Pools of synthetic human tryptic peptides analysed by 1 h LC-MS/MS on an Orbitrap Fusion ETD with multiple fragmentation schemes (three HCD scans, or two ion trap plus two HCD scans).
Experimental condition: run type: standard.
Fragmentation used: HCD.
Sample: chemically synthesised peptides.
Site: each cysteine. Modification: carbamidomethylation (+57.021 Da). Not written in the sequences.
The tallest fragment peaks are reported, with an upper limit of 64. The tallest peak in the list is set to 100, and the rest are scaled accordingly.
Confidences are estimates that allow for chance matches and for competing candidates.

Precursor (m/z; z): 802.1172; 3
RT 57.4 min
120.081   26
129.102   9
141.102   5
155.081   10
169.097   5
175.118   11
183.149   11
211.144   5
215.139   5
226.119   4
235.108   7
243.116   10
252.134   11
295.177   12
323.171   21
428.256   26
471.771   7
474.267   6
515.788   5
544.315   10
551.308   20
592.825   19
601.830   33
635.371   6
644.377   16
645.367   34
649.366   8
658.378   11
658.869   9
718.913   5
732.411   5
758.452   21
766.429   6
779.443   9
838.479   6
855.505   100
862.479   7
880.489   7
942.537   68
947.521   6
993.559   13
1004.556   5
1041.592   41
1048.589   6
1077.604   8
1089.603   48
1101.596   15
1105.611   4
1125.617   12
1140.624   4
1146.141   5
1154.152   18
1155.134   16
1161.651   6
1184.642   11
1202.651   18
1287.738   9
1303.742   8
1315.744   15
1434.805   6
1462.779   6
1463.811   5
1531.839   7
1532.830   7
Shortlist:
1. PGPAPPRLSLDTLFSPITQQLR - 99%
Chemical formula: C109H178N30O31
Monoisotopic mass: 2403.3274 Da
Precursor mass error: +1.0 ppm
Intensity explained: 79%
Bond coverage: 14 of 21
Measured neutral mass: 2403.330 Da
Stretches of unproven order: P5-S9, L10-D11, Q19-L21
Identified fragments: 855.505 is y7; 942.537 is y8; 1089.603 is y9; 1041.592 is y18²⁺; 645.367 is y5; 601.830 is b12²⁺; 428.256 is y7²⁺; 120.081 is imm F; 323.171 is b4; 758.452 is y6; 551.308 is b11²⁺; 592.825 is b12-H2O²⁺; 1154.152 is y21²⁺; 1202.651 is b12; 1101.596 is b11; 1315.744 is b13; 295.177 is a4; 252.134 is b3; 183.149 is internal-PI-CO; 1184.642 is b12-H2O; 658.378 is b13²⁺; 175.118 is y1; 544.315 is y4; 155.081 is b2; 1287.738 is a13; 1303.742 is y11; 649.366 is b13-H2O²⁺; 235.108 is internal-FS; 1532.830 is y13 M+1; 880.489 is b17²⁺; 1531.839 is y13; 471.771 is y8²⁺; 766.429 is y13²⁺; 838.479 is y7-NH3; 215.139 is internal-TL; 169.097 is internal-PA; 211.144 is internal-PI; 141.102 is internal-PA-CO; 226.119 is internal-GPA